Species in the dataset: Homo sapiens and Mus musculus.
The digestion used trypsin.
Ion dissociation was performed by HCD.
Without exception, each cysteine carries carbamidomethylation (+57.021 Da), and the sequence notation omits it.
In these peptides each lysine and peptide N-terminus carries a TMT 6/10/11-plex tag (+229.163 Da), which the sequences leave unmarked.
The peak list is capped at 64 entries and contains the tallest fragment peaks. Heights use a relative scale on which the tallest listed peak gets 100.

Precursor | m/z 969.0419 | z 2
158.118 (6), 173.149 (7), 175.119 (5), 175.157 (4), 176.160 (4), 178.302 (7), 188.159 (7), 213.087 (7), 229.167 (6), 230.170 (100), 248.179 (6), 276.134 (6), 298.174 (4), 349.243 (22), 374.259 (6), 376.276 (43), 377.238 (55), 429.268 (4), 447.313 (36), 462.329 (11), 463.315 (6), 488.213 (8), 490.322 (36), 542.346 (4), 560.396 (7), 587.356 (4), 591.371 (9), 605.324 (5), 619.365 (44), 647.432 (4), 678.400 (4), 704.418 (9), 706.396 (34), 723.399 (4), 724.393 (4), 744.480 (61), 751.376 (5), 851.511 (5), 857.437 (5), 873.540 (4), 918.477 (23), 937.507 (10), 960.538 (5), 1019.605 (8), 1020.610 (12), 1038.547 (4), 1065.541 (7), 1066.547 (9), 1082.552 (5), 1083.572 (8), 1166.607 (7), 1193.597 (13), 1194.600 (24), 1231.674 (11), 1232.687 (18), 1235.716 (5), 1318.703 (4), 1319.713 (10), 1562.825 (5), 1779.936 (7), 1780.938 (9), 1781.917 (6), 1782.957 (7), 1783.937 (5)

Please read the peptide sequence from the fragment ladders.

The precursor m/z of 969.0419 at charge 2+ translates to a neutral mass of 1936.069 Da.

y series | from C-terminus | start H2O + H+ (19.018):
y1 376.276: +357.258 = K(+229.16)
y2 447.313: +71.037 = A
y3 560.396: +113.083 = L/I
y4 647.432: +87.036 = S
y5 744.480: +97.048 = P
y7 1019.605: +275.125 = a gap that may be F + Q (this step gives no order)
y9 1231.674: +212.069 = a gap that may be D + P (this step gives no order)
y10 1318.703: +87.029 = S
Mass difference, last y ion to MH+: 618.37 = unidentified residues

Beginning at a proton (1.007), read the b ions from the N-terminus:
b1 377.238: +376.231 = F with the terminal +229.16
b2 490.322: +113.084 = L/I
b3 619.365: +129.043 = E
b4 706.396: +87.031 = S
b6 918.477: +212.081 = a gap that may be D + P (this step gives no order)
b7 1065.541: +147.064 = F
b8 1193.597: +128.056 = Q

Reading, N- to C-terminus: FLES<gap 212.081>FQPSLAK (unresolved stretches are given as masses). Mass does not tell L from I, so L stands for either.

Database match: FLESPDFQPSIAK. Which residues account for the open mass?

PD accounts for the 212.081 gap (calc. 212.080).
Its calculated mass is 1936.071 Da, and the precursor gives 1936.069.

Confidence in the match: very strong
Annotated peaks: y(1) (376.276); y(2) (447.313); y(3) (560.396); y(4) (647.432); y(5) (744.480); y(7) (1019.605); y(9) (1231.674); y(10) (1318.703); b(1) (377.238); b(2) (490.322); b(3) (619.365); b(4) (706.396); b(6) (918.477); b(7) (1065.541); b(8) (1193.597); a(1) (349.243); a(2) (462.329); a(3) (591.371); a(4) (678.400); p-NH3++ (960.538); PD internal (213.087); FQ internal (276.134); PSI internal (298.174); PDFQ internal (488.213); intact tag (230.170); b(7) M+1 (1066.547)